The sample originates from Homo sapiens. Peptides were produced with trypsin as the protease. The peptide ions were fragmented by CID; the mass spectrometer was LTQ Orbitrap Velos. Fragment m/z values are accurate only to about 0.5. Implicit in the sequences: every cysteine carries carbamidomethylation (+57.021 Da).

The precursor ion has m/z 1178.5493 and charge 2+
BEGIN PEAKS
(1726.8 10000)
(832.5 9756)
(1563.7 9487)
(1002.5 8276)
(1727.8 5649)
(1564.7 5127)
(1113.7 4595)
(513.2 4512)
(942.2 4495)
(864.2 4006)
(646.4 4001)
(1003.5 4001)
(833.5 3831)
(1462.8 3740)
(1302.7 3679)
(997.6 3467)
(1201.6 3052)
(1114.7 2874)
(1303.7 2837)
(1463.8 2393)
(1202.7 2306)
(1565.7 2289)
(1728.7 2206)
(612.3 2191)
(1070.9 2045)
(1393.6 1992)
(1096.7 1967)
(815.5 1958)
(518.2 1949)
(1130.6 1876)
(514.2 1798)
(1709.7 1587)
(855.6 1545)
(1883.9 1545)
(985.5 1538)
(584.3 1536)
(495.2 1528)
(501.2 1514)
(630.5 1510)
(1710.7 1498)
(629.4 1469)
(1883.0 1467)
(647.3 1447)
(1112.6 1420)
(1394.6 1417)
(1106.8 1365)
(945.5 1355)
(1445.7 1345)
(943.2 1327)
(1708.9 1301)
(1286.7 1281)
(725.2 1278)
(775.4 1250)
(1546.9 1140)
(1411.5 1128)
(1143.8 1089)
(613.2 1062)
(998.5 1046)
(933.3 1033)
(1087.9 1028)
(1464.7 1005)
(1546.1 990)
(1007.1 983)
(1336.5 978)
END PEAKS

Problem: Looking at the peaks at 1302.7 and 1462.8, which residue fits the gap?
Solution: Difference 160.1, in line with cysteine (C) with carbamidomethylation (residue mass 160.0).

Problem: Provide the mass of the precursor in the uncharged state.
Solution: Mass (neutral) 2355.084 Da, computed as (m/z − 1.00728) × 2.

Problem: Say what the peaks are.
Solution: y4+ at 518.2; y5+ +K at 646.4; y6+ +W at 832.5; y7+ +I at 945.5; y8+ +G at 1002.5; y9+ +Q at 1130.6; y10+ +A at 1201.6; y11+ +T at 1302.7; y12+ +C at 1462.8; y13+ +T at 1563.7; y14+ +Y at 1726.8; y14++ at 864.2; y16+ +GV at 1883.0; y16++ at 942.2; b13+ at 1411.5; y4-NH3+ at 501.2; y5-NH3+ at 629.4; y8-NH3+ at 985.5; y9-H2O+ at 1112.6; y12-NH3+ at 1445.7; y14-NH3+ at 1709.7; b5-H2O+ at 513.2; b6-H2O+ at 612.3; b7-H2O+ at 775.4; b12-H2O+ at 1336.5; b13-H2O+ at 1393.6; y5+ 13C at 647.3; y6+ 13C at 833.5; y8+ 13C at 1003.5; y10+ 13C at 1202.7; y11+ 13C at 1303.7; y12+ 13C at 1463.8; y13+ 13C at 1564.7; y14+ 13C at 1727.8; y16+ 13C at 1883.9

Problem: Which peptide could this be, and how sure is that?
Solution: ESEQGVYTCTAQGIWKNEQK (confidence 99%)

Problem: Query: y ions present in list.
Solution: y4, y5, y6, y7, y8, y9, y10, y11, y12, y13, y14 and y16.